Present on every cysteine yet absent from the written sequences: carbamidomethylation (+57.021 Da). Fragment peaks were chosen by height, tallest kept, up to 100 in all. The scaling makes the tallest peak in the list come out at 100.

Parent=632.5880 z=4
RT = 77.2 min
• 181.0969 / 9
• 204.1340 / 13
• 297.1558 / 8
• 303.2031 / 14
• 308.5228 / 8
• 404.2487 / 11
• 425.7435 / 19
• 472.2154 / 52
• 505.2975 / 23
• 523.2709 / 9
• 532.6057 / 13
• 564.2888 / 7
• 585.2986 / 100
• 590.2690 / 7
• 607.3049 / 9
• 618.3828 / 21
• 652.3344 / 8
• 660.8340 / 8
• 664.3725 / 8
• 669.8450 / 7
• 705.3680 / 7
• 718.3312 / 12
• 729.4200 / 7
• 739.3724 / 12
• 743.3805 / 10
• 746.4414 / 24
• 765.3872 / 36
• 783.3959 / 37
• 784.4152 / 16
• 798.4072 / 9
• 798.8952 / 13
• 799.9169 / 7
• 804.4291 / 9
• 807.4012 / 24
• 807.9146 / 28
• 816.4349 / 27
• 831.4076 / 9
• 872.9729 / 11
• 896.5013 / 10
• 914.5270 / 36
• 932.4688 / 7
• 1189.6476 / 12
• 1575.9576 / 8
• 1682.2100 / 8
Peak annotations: 585.2986 b5, 472.2154 b4, 783.3959 b7, 914.5270 y9, 765.3872 b7-18, 807.9146 y15-17(2+), 816.4349 y15(2+), 807.4012 b14(2+), 746.4414 y7, 505.2975 y5, 618.3828 y6, 303.2031 y3, 204.1340 y2, 798.8952 b14-17(2+), 1189.6476 y11, 872.9729 y16(2+), 404.2487 y4, 743.3805 b13(2+), 798.4072 b14-18(2+), 660.8340 b12-18(2+), 297.1558 internal QPA, 729.4200 y7-17, 669.8450 b12(2+)
First choice: ERADLPTLGFTHFQPAQLTTVGK, probability 99%
Mods: none; Chemical formula: C114H179N31O34; Monoisotopic mass: 2526.3231 Da; Mass error: -0.1 ppm; Backbone bonds with an ion: 13 of 22; Protein's organism: Rattus norvegicus; Neutral mass: 2526.323 Da; Order not fixed by the main ion series: E1-D4, P6-T7, G9-H12, P15-A16, G22-K23

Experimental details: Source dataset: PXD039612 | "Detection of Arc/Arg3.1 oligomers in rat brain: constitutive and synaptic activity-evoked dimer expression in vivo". The sample analysed here came from Rattus norvegicus. Protease used: trypsin. MS2 spectra: HCD, acquired on Orbitrap Exploris 480.